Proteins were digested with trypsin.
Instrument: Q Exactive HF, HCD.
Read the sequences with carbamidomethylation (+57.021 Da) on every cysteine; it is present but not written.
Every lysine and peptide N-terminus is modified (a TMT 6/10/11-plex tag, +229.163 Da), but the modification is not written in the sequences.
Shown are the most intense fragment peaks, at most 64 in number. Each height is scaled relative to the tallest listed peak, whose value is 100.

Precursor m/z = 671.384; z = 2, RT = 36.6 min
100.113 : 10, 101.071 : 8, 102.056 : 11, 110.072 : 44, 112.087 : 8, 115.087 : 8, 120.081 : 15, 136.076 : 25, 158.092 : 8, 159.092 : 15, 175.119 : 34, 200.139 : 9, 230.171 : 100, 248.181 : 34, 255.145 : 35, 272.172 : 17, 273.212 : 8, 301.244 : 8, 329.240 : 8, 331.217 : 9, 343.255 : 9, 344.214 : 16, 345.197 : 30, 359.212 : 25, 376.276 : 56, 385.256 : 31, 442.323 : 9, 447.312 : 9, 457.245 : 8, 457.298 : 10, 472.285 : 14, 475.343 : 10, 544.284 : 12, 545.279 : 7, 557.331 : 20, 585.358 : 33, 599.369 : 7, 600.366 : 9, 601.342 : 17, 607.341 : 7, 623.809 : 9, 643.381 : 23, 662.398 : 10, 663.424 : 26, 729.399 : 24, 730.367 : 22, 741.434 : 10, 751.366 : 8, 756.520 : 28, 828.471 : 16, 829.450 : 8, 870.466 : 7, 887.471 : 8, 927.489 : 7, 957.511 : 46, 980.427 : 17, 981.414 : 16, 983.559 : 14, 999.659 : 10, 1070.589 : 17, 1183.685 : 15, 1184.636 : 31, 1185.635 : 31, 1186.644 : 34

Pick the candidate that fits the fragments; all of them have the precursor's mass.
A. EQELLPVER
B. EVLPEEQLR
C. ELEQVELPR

It is C, ELEQVELPR.

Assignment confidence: near certain, 99%
Annotation: whole tag = 230.171, b6+ = 957.511, y2-NH3+ = 255.145, y1+ = 175.119, y3+ = 385.256, b1+ = 359.212, b4+ = 729.399, b3+ = 601.342, y2+ = 272.172, b7+ = 1070.589, b5+ = 828.471, y8+ = 983.559, imm(E) = 102.056, y6+ = 741.434, a1+ = 331.217, imm(R-NH3) = 112.087, imm(Q) = 101.071, y1-NH3+ = 158.092, y7+ = 870.466